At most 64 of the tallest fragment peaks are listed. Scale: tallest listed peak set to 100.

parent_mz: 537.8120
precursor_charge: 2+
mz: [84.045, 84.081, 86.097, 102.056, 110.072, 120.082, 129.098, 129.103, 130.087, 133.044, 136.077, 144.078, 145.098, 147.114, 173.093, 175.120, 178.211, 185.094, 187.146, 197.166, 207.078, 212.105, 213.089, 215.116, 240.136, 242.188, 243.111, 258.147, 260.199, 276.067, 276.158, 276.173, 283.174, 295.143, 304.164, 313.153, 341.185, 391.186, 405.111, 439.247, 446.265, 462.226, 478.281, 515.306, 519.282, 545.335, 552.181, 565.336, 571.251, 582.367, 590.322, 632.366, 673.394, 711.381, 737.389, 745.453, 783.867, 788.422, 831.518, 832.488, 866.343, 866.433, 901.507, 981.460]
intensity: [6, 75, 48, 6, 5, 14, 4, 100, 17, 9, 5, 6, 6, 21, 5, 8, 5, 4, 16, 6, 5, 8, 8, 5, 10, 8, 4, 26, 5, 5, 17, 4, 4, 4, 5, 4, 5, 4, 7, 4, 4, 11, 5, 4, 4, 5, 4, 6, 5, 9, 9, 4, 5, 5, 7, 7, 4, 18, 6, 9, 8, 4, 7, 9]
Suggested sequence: KSNIN(+0.98)KEIK (0.98)
Monoisotopic mass: 1073.6081 Da | Mass error: +1.3 ppm | Measured neutral mass: 1073.609 Da
Ions assigned:
mz,ion
84.045,Imm-E-H2O
84.081,Imm-K-NH3
86.097,Imm-L/I
102.056,Imm-E
129.103,y1-H2O+
130.087,y1-NH3+
147.114,y1+
242.188,y2-H2O+
260.199,y2+
313.153,b3-NH3+
632.366,y5+
745.453,y6+

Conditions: In terms of species, the sample is from Borreliella burgdorferi. Experimental condition: run type: fraction series; strain: B31-5A4; extract: total proteome, high pH reversed-phase fractionation; fraction: fraction 14.